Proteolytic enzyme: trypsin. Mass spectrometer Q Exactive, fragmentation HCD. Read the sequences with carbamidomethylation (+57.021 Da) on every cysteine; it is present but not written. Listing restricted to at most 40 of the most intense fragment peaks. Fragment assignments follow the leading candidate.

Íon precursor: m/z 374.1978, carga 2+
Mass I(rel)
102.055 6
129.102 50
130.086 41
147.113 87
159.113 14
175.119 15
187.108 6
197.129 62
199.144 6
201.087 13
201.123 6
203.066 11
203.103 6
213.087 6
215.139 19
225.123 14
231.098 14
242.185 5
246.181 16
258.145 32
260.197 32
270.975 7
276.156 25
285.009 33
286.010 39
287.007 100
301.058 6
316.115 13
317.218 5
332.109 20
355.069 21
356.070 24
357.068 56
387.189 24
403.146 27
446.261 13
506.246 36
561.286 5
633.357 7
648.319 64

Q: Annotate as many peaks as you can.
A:
m/z 147.113: y1
m/z 246.181: y2
m/z 317.218: y3
m/z 446.261: y4
m/z 561.286: y5
m/z 648.319: y6
m/z 187.108: b2
m/z 129.102: y1-H2O
m/z 130.086: y1-NH3
m/z 159.113: a2
m/z 316.115: internal DEA
m/z 332.109: internal SDE
m/z 403.146: internal SDEA
m/z 102.055: immonium E

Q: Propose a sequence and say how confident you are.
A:
#1 VSDEAVK (prob. 0.99)

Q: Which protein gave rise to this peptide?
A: Protein phosphatase 1B (PPM1B, O75688), residues 301 to 307.

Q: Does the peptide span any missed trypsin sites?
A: Missed sites: 0.

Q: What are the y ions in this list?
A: y1, y2, y3, y4, y5 and y6.

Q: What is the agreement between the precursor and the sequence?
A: The expected m/z is 374.1978, making the error 0.0 ppm.